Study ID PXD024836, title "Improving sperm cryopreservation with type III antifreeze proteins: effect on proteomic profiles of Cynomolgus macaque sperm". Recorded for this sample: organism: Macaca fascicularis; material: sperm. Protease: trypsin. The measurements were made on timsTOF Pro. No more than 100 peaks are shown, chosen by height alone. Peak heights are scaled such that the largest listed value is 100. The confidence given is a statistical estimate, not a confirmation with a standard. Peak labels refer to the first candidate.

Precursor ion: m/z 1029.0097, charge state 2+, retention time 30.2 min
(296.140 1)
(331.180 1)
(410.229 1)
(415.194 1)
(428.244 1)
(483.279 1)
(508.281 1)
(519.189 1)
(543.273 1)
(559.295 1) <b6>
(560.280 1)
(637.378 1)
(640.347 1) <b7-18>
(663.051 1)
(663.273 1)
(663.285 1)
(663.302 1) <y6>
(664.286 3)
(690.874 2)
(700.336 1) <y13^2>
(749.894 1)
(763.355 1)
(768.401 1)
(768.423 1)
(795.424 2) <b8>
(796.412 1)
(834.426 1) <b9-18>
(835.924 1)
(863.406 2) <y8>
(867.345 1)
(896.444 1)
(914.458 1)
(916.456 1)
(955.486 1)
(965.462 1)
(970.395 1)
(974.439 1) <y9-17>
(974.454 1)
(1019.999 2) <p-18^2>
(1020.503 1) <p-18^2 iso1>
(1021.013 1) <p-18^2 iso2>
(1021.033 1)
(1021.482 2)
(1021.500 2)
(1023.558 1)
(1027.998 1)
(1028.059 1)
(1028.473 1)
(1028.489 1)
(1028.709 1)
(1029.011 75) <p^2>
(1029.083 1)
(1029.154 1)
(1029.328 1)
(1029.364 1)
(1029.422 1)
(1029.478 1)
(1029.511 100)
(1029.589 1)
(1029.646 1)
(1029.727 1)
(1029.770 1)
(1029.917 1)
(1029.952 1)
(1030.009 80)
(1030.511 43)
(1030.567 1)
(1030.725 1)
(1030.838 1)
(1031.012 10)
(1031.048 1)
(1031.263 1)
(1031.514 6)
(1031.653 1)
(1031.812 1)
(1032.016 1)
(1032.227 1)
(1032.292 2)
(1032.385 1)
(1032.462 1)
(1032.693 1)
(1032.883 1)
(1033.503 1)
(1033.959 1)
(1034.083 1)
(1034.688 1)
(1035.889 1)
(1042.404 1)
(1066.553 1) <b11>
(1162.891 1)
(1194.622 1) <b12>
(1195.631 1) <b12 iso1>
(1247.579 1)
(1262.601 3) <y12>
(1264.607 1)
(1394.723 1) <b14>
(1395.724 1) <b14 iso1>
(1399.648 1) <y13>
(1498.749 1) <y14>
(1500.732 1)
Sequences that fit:
1. MVGTAVVHGTIQTVNEDTGK (prob. 0.90)
PTMs: none; Precursor error: -10.2 ppm; Neutral mass: 2056.005 Da